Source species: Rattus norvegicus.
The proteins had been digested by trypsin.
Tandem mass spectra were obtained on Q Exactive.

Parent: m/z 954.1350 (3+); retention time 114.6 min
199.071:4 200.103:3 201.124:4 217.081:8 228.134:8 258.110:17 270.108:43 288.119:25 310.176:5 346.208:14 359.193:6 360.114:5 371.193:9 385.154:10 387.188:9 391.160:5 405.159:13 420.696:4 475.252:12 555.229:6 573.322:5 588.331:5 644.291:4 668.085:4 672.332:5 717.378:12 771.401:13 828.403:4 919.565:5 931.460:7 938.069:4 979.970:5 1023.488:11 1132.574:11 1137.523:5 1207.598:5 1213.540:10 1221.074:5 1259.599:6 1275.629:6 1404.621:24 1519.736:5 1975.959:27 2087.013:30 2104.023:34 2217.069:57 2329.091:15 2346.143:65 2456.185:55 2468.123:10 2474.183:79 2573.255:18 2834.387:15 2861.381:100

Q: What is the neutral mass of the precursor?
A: 2859.383 Da, which is the difference m/z − 1.00728 multiplied by 3.

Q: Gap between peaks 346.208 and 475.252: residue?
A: The interval measures 129.044 and matches glutamate (E), residue mass 129.043.

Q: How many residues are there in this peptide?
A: Its length is 25 residues.

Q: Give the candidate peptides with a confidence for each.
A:
* ASEVQELQNDLDRETSSLQELEAQK: 0.99

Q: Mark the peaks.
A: 199.071 int. SE-H2O, 200.103 int. AQ, 201.124 int. SL, 217.081 int. SE, 228.134 int. VQ, 258.110 int. QE, 270.108 b3-H2O, 288.119 b3, 346.208 y3, 359.193 y6 2+, 371.193 int. QEL, 387.188 b4, 405.159 int. ETSS, 475.252 y4, 588.331 y5, 644.291 b6, 717.378 y6, 828.403 y7-NH3, 931.460 y16 2+, 979.970 y17-NH3 2+, 1132.574 y10, 1975.959 y17, 2104.023 y18, 2329.091 y20-NH3, 2346.143 y20, 2456.185 y21-H2O, 2474.183 y21, 2573.255 y22

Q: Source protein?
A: Epidermal growth factor receptor substrate 15-like 1 (Eps15l1, A0A8I6A726), residues 418 to 442.

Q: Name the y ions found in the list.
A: y3, y4, y5, y6, y10, y16, y17, y18, y20, y21 and y22.

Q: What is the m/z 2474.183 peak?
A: m/z 2474.183 is identified as y21, representing the last 21 residues (QELQNDLDRETSSLQELEAQK), charge 1+.